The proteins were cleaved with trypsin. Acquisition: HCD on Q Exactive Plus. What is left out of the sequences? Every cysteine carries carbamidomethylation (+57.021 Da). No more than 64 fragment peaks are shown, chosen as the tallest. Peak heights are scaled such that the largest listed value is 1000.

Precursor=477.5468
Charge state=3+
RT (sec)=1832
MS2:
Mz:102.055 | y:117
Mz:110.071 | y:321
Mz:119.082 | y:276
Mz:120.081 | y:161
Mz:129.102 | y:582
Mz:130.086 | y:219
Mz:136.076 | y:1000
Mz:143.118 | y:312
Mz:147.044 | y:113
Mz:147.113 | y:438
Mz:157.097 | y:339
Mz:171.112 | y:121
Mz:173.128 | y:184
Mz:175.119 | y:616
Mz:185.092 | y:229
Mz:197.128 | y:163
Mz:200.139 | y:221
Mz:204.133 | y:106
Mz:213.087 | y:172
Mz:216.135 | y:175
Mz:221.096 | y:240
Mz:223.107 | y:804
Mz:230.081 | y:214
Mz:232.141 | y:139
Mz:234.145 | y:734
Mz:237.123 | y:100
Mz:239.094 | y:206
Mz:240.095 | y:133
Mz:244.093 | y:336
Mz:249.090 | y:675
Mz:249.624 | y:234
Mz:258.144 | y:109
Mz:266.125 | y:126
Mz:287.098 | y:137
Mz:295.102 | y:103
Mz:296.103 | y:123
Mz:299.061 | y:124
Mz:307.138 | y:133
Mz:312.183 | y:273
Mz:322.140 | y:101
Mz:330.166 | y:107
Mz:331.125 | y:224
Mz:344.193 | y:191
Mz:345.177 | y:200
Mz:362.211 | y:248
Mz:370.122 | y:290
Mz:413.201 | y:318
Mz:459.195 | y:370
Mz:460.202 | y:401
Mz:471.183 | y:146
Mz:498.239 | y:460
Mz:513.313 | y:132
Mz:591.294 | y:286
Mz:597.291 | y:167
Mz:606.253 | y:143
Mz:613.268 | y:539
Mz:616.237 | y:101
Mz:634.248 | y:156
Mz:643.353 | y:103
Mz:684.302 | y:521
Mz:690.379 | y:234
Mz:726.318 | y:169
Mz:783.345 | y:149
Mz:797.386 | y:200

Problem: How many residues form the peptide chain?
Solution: Number of residues: 13.

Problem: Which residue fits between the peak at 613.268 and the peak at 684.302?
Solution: For a gap of 71.034, the match is alanine (A), with residue mass 71.037.

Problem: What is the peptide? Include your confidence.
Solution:
1. SPDNGYLAN[Deamidated]GEHR (prob. 0.99)

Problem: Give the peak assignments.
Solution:
mz,ion
175.12,y1
312.18,y2
498.24,y4
249.62,y4(2+)
613.27,y5
307.14,y5(2+)
684.30,y6
797.39,y7
185.09,b2
471.18,b5
634.25,b6
616.24,b6-H2O
157.10,a2
606.25,a6
244.09,AN[Deamidated]G internal
287.10,DNG internal
102.06,imm(E)
110.07,imm(H)
136.08,imm(Y)

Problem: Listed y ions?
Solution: y1, y2, y4, y5, y6 and y7.